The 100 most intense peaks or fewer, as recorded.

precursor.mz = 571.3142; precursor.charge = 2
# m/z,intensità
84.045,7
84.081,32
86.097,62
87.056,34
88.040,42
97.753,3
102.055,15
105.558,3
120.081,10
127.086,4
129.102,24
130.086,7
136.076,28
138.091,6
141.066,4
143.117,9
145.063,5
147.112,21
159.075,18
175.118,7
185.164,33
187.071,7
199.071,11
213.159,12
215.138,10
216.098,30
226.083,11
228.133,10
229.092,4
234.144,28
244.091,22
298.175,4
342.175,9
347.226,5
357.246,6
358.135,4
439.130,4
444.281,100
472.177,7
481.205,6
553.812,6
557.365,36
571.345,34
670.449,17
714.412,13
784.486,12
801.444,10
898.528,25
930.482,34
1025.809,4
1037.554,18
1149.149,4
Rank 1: NENNILPLSK [secure]
Formula: C49H84N14O17
Theoretical neutral mass: 1140.6139 Da
Mass error: -0.0 ppm
Intensity explained: 60%
Cleavages seen: 8 of 9
From protein: Candidate beta-glycosidase Glycoside hydrolase family 3 (Fjoh_2042, A5FI94)
Position in protein: 415-424
Organism: Flavobacterium johnsoniae
Order not fixed by the main ion series: N1-E2
Ion assignments: y1+ = 147.112; y2+ = 234.144; y3+ = 347.226; y4+ = 444.281; y5+ = 557.365; y6+ = 670.449; y7+ = 784.486; y8+ = 898.528; b2+ = 244.091; b3+ = 358.135; b4+ = 472.177; y1-H2O+ = 129.102; y1-NH3+ = 130.086; b2-H2O+ = 226.083; a1+ = 87.056; a2+ = 216.098; internal NI = 228.133; internal NN = 229.092; internal PLS = 298.175; internal NNI = 342.175; Imm-E-H2O = 84.045; Imm-K-NH3 = 84.081; Imm-L/I = 86.097; Imm-E = 102.055

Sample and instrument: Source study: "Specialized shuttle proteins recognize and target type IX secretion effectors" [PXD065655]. Biological source: Flavobacterium johnsoniae. Sample details: strain: CJ1827 (streptomycin-resistant derivative of ATCC 17061); material: cell lysate; medium: Casitone Yeast Extract (CYE); extract: anti-GFP co-immunoprecipitation after DSSO cross-linking. Proteolysis: trypsin. The mass spectrometer used for acquisition was Q Exactive Plus. The peak lists were processed by MaxQuant, which moves fragments of known charge to their 1+ m/z.